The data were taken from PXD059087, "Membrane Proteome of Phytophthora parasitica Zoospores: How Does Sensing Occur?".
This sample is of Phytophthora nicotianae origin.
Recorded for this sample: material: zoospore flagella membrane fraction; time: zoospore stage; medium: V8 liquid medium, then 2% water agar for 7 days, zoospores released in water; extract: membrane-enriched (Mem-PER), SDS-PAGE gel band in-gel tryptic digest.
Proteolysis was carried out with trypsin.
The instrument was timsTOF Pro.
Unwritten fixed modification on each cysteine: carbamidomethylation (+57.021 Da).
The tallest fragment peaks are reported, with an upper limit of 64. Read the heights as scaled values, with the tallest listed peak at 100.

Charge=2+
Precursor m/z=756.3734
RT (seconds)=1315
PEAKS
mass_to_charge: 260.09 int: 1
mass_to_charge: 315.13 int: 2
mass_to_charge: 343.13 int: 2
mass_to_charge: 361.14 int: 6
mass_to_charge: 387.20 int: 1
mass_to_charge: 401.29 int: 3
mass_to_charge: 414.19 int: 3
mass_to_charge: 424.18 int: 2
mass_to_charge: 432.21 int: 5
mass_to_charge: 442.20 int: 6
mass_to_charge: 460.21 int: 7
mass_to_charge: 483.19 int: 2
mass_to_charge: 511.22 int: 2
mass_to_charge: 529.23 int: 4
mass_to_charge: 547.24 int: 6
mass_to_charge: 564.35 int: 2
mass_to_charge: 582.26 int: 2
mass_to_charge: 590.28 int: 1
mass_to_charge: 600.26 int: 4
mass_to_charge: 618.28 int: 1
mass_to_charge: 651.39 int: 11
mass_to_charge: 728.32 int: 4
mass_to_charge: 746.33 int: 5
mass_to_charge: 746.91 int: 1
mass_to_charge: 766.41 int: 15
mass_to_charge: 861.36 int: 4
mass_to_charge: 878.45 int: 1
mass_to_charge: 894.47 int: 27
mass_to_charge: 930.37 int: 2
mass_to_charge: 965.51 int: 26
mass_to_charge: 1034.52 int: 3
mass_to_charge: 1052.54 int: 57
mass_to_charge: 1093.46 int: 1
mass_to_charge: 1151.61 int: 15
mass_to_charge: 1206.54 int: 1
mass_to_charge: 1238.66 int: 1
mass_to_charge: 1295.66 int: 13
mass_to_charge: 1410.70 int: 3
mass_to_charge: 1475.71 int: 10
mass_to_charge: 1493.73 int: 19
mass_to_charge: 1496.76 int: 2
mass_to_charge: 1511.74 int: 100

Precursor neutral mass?
Subtract 1.00728 from the m/z and multiply the result by 2: 1510.732 Da.

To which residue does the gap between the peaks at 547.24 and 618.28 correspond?
The separation is 71.04, consistent with alanine (A) at residue mass 71.04.

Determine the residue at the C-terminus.
The residue is arginine (R).

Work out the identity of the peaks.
{"int. DGS": 260.09, "int. AQD": 315.13, "b4": 361.14, "y3": 401.29, "b5-H2O": 442.20, "b5": 460.21, "b6-H2O": 529.23, "b6": 547.24, "y4": 564.35, "a7": 590.28, "b7-H2O": 600.26, "b7": 618.28, "y5": 651.39, "b8-H2O": 728.32, "b8": 746.33, "y6": 766.41, "b9": 861.36, "y7": 894.47, "y8": 965.51, "y9-H2O": 1034.52, "y9": 1052.54, "b11-H2O": 1093.46, "y10": 1151.61, "b12-H2O": 1206.54, "y11": 1238.66, "y12": 1295.66, "y13": 1410.70, "prec": 1511.74}

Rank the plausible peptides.
1. TDGSVSAQDSYLIR, probability 0.99

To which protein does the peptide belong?
Manganese-dependent ADP-ribose/CDP-alcohol diphosphatase (AM588_10006760, A0A0W8DMM1), residues 126 to 139 (shared; other genes: 2).

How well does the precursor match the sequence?
The calculated value is m/z 756.3705, and the resulting error is +3.9 ppm.

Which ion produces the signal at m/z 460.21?
The ion at m/z 460.21 is b5, corresponding to the first 5 residues (TDGSV), charge 1+.